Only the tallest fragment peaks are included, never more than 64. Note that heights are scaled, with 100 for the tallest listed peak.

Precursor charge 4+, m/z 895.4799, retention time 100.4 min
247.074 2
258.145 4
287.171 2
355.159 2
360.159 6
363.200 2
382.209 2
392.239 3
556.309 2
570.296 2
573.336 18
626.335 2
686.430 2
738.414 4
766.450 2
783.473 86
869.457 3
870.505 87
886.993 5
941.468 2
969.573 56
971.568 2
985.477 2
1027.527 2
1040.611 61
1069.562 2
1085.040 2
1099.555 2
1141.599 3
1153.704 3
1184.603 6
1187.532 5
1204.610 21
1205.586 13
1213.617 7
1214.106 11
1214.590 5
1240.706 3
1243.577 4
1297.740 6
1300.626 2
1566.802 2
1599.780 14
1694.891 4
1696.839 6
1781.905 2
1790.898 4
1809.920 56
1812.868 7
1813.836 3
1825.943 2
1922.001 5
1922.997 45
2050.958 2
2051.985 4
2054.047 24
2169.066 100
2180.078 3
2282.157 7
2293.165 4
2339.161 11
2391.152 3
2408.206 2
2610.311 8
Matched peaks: 2169.07 b20, 870.51 y8, 783.47 y7, 1040.61 y10, 969.57 y9, 1809.92 b17, 1923.00 b18, 2054.05 b19, 1204.61 b23-H2O(2+), 573.34 y5, 1599.78 b15, 2339.16 b22, 2610.31 b25, 1213.62 b23(2+), 2282.16 b21, 360.16 LMD internal, 1297.74 y13, 1184.60 b11, 1696.84 b16, 738.41 b7, 258.15 LGS internal, 1153.70 y11, 869.46 b8, 392.24 y7(2+), 1085.04 b20(2+), 2408.21 b23-H2O, 686.43 y6, 247.07 MD internal, 287.17 y5(2+), 570.30 PILMD internal, 1027.53 b19(2+), 556.31 y5-NH3, 363.20 y3, 1069.56 b10, 626.34 PGNIMI internal, 382.21 PGNI internal, 766.45 y7-NH3
Candidate: DIKPGNIMISDSGRDPILMDLGSIAVSPLPITSR (0.99)
Theoretical neutral mass: 3577.8848 Da
Matched intensity: 86%
Cleavages seen: 20 of 33
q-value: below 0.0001

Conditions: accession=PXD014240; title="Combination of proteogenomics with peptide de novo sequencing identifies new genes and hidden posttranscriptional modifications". Sampled organism(s): Sordaria macrospora. Sample conditions: strain: R19027 (wild type); genotype: wild type; genome: PRJNA391581; material: mycelium; time: 7 days; medium: BMM liquid medium; method: trypsin digestion, pH 8. Proteins were proteolysed with trypsin.